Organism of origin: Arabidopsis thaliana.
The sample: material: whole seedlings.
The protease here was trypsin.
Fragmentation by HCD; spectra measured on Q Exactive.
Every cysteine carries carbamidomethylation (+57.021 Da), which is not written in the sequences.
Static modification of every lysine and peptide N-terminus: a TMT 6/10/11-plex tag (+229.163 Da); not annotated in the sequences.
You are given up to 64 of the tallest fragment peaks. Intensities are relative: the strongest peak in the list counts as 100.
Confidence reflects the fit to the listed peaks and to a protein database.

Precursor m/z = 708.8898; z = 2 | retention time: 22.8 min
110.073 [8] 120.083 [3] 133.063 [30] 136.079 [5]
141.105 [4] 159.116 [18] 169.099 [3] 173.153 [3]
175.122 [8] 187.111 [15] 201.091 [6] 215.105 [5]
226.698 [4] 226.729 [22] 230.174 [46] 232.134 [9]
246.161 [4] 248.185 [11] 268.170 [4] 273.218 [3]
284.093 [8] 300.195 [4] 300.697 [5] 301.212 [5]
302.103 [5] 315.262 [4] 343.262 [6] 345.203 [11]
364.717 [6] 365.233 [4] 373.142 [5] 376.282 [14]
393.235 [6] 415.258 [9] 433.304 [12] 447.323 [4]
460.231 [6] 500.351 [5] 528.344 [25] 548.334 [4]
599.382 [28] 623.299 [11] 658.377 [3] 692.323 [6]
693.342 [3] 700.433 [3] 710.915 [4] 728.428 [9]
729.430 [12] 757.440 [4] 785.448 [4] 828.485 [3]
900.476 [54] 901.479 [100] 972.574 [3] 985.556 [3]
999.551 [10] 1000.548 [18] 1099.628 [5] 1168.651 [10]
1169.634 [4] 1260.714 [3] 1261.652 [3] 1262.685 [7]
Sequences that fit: {"AGGIAEGDVVSVN": "99%"}
PTMs: only the fixed ones
Molecular formula: C57[13C]4H102N15[15N]O22
Mass error: +13.5 ppm
Bond coverage: 10 of 12
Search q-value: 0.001
Precursor neutral mass: 1415.765 Da
Specificity: one end was not made by the enzyme
Order not fixed by the main ion series: V10-S11
Peaks accounted for: 133.063 = y1, 232.134 = y2, 301.212 = b1, 415.258 = b3, 528.344 = b4, 599.382 = b5, 728.428 = b6, 785.448 = b7, 900.476 = b8, 999.551 = b9, 215.105 = y2-NH3, 273.218 = a1, 500.351 = a4, 700.433 = a6, 284.093 = int EGD-H2O, 302.103 = int EGD, 373.142 = int AEGD, 230.174 = intact tag